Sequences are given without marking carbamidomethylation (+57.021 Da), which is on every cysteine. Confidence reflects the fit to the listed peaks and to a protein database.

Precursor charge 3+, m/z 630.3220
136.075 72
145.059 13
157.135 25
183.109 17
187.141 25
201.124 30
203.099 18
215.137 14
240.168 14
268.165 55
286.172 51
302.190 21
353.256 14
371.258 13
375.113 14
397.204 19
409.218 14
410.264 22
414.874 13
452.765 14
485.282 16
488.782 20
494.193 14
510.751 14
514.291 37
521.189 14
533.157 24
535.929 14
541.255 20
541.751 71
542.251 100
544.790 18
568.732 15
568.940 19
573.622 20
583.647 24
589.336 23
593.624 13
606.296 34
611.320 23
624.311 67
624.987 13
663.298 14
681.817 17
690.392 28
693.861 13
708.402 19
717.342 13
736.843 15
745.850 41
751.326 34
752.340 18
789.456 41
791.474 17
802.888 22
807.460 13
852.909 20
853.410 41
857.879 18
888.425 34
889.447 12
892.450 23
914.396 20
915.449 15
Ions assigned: [(681.817, "y12^2+"), (717.342, "y13^2+ +A"), (745.850, "y14^2+ +G"), (852.909, "y16^2+ +TL"), (568.940, "y16^3+"), (888.425, "y17^2+ +A"), (286.172, "b3 +LAT"), (736.843, "y14-H2O^2+"), (268.165, "b3-H2O"), (157.135, "a2"), (624.311, "precursor-H2O^3+"), (853.410, "y16^2+ isotope")]
Potential peptides:
1) LATLGALETEGTDGHTFR (confidence 90%)
Calculated monoisotopic mass: 1887.9327 Da
Cleavages seen: 6 of 17
Measured neutral mass: 1887.944 Da
Stretches of unproven order: L7-R18

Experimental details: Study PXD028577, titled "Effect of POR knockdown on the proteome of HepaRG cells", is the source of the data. Taxon: Homo sapiens. Experimental condition: strain: HepaRG; material: differentiated HepaRG cells; genotype: vector control. Proteins were proteolysed with trypsin. These spectra were measured on 6550 iFunnel Q-TOF LC/MS.